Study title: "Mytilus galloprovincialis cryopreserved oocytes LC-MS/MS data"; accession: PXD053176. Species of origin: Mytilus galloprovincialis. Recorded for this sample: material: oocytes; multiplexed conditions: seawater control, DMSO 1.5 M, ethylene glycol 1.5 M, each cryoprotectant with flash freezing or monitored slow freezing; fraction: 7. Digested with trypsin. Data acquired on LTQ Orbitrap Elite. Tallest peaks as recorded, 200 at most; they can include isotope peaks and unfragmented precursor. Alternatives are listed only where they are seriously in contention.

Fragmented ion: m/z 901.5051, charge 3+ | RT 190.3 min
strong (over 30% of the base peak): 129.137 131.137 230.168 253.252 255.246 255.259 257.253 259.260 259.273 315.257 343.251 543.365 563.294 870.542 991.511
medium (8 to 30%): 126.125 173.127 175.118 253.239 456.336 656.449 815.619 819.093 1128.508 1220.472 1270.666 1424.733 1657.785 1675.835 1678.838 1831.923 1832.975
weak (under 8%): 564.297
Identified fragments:
175.118,y1
563.294,y5
991.511,y9
1832.975,y15
343.251,b1
456.336,b2
543.365,b3
656.449,b4
870.542,b6
315.257,a1
230.168,cleaved tag
126.125,reporter ion
129.137,reporter ion
131.137,reporter ion
564.297,y5 isotope
Putative peptide: (tmt)-ILSIVDPNTGK(tmt)DIISDVMSAR
Confidence: 90%
PTMs: a TMT 6/10/11-plex tag on the N-terminus and a TMT 6/10/11-plex tag on K11
Elemental formula: C112[13C]8H206N28[15N]2O37S
Calculated mass: 2701.5090 Da
Precursor error: -5.7 ppm
Matched intensity: 50%
Neutral mass: 2701.493 Da
Stretches of unproven order: V5-D6, P7-D12, I13-D16, V17-A20